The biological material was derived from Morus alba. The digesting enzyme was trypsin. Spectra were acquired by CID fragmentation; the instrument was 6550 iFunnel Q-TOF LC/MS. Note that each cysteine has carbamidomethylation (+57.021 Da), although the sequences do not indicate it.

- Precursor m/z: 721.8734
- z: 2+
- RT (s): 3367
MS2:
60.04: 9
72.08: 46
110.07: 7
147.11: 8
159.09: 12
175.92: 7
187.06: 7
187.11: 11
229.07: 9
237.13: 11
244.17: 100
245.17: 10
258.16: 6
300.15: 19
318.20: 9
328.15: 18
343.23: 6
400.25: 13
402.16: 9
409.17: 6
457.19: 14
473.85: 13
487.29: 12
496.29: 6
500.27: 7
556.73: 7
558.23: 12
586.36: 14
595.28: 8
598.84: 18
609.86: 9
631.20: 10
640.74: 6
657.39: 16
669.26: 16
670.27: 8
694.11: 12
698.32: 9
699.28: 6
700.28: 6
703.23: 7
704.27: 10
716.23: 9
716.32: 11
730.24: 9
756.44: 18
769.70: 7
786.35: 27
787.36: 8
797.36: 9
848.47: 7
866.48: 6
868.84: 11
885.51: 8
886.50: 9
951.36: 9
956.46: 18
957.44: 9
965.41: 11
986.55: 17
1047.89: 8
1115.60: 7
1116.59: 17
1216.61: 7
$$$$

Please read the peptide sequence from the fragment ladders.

Precursor m/z 721.8734, charge 2+, neutral mass 1441.732 Da.

From a start of water plus a proton (19.018), the y ions read from the C-terminal end:
y1 147.11: +128.09 = K
y2 244.17: +97.06 = P
y3 343.23: +99.06 = V
y4 400.25: +57.02 = G
y5 487.29: +87.04 = S
y6 586.36: +99.07 = V
y7 657.39: +71.03 = A
y9 885.51: +228.12 = a gap (could be D + L/I, or E + V, in either order)
y10 986.55: +101.04 = T
y11 1115.60: +129.05 = E
What is left from the last y ion to MH+: 327.14 = an unread stretch

b series, N-terminal end first, starting from the mass of a proton (1.007):
b? 328.15: +327.14 = an unread stretch
b? 457.19: +129.04 = E
b? 786.35: +329.16 = an unread stretch
b? 956.46: +170.11 = a gap (could be A + V, or G + L/I, in either order)

Partial sequence: {327.14}ET{228.12}AVSGVPK.

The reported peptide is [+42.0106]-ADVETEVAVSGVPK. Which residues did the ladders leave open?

[+42.0106]-ADV weighs 327.143, for the gap of 327.14.
EV weighs 228.111, for the gap of 228.12.
Peptide mass: 1441.730 Da (calculated).

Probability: 99%
Ion assignments: {"60.04": "imm(S)", "72.08": "imm(V)", "147.11": "y1+", "244.17": "y2+", "300.15": "a3+", "328.15": "b3+", "343.23": "y3+", "400.25": "y4+", "457.19": "b4+", "487.29": "y5+", "586.36": "y6+", "598.84": "y12-H2O++", "657.39": "y7+", "669.26": "b6-H2O+", "786.35": "b7+", "885.51": "y9+", "956.46": "b9+", "986.55": "y10+", "1115.60": "y11+"}